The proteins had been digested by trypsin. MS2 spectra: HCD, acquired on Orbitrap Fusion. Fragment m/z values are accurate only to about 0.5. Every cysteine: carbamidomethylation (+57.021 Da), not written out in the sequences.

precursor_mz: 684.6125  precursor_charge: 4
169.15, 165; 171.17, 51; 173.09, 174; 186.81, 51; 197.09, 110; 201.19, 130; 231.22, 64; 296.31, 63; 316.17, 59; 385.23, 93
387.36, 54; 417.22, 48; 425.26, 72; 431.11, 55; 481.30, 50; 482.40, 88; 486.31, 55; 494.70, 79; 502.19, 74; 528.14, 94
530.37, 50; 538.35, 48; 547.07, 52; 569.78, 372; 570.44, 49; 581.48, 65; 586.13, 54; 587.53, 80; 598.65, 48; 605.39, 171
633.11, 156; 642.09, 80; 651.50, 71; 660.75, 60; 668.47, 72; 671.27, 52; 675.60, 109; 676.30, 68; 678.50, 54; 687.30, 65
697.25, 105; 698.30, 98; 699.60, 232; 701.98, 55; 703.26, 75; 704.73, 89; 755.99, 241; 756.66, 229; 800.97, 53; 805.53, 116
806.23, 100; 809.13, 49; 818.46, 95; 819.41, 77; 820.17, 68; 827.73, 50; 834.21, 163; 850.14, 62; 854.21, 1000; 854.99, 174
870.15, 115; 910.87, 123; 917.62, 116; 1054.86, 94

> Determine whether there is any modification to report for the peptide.
No, there is none to report.

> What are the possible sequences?
SLDDVGVTELPVLDIDHVNVGPYIR - confident, 99%

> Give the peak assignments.
605.39 (y5), 818.46 (y7), 917.62 (y8), 528.14 (y9 2+), 699.60 (y12 2+), 755.99 (y13 2+), 805.53 (y14 2+), 854.21 (y15 2+), 569.78 (y15 3+), 910.87 (y16 2+), 201.19 (b2), 316.17 (b3), 431.11 (b4), 668.47 (b7-H2O), 173.09 (a2)

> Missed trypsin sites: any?
Count: 0.

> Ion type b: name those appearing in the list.
b2, b3 and b4.

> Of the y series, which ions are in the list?
y5, y7, y8, y9, y12, y13, y14, y15 and y16.